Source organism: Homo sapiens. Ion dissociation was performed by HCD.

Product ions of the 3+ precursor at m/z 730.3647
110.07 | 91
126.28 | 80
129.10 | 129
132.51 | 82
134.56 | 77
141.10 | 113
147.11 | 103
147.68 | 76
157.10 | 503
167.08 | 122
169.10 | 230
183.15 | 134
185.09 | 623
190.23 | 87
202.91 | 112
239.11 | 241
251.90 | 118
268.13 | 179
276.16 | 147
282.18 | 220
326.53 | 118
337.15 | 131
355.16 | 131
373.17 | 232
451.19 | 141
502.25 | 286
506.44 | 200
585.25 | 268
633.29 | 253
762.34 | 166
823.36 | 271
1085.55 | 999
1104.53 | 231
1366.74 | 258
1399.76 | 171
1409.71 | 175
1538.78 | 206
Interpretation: PSTSPDTHPALPLLEMPEEK - 0.99
Mods: none; Chemical formula: C96H153N23O33S; Precursor error: +0.0 ppm; Cleavages seen: 10 of 19; Order not fixed by the main ion series: P1-S2, T3-S4, P5-D6, T7-H8, P9-L11, P12-L14, P17-E18
Matched peaks:
- imm. H, 110.07
- y1-H2O, 129.10
- int(PA-CO), 141.10
- y1, 147.11
- a2, 157.10
- b2-H2O, 167.08
- int(PA), 169.10
- b2, 185.09
- int(TH), 239.11
- b3-H2O, 268.13
- y2, 276.16
- int(PAL), 282.18
- b4-H2O, 355.16
- b4, 373.17
- y4, 502.25
- b6, 585.25
- y5, 633.29
- y6, 762.34
- b8, 823.36
- y9, 1085.55
- b11, 1104.53
- y12, 1366.74
- b15-H2O, 1538.78